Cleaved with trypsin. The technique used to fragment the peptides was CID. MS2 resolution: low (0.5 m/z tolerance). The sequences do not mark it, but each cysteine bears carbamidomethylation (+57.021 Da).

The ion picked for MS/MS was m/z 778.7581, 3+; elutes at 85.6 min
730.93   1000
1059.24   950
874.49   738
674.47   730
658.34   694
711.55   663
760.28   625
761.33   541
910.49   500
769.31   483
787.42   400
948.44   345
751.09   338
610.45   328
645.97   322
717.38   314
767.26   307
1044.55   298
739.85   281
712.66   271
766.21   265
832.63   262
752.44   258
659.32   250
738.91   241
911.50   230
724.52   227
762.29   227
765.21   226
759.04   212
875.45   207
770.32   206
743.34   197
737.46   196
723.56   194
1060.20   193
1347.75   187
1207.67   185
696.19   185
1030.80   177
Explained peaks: 610.45 (b12++); 645.97 (b13++); 658.34 (y6); 659.32 (y6 isotope); 674.47 (b14++); 730.93 (b15++); 787.42 (y7); 874.49 (y8); 875.45 (y8 isotope); 910.49 (b9); 911.50 (b9 isotope); 1044.55 (y10); 1059.24 (b21++); 1347.75 (b14)
Sequence: LAPELDEAAPVLAGLSEPIMVAK
Confidence: 0.90
Monoisotopic mass: 2333.2552 Da | Precursor neutral mass: 2333.252 Da | Stretches of unproven order: L1-A9, P10-L12, P18-V21, A22-K23